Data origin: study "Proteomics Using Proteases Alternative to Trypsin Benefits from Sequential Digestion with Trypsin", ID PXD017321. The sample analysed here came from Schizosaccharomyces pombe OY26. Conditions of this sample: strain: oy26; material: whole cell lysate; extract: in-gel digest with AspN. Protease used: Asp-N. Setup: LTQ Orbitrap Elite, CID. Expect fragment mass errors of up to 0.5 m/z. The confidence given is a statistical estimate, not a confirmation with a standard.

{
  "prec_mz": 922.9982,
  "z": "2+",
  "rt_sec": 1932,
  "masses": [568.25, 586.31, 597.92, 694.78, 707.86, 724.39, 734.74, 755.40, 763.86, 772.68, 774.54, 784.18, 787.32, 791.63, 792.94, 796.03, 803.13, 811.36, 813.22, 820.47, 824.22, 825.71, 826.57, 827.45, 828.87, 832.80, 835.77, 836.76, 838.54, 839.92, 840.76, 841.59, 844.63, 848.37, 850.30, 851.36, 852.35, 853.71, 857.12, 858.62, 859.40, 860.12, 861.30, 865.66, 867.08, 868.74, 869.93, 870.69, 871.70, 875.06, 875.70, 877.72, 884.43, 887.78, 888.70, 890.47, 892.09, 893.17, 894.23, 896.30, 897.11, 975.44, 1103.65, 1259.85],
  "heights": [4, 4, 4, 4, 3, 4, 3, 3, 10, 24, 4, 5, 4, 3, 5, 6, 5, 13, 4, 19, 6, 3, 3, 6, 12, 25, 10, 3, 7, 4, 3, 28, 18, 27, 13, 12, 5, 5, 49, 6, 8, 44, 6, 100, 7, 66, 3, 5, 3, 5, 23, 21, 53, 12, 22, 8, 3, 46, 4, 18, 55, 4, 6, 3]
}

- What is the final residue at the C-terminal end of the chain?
  Glutamine, i.e. Q.

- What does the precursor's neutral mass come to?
  Computed: 1843.982 Da. Method: (m/z − 1.00728) × 2.

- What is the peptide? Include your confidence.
  DGERKRKSVRGC(+57.02)IVGQ (confidence 99%)

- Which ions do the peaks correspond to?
  y15^2 865.66, y13^2 772.68, y8 888.70, y10 1103.65, b6-H2O 724.39, b5-H2O 568.25, y9 975.44, b5 586.31

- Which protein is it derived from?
  Small ribosomal subunit protein eS6B (rps602, Q9C0Z7), residues 89 to 104; the same sequence is also encoded elsewhere (other genes: 1).

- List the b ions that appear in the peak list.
  b5.

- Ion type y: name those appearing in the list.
  y8, y9, y10, y13 and y15.

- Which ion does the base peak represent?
  What appears at m/z 865.66 is y15^2, namely the last 15 residues (GERKRKSVRGCIVGQ), charge 2+.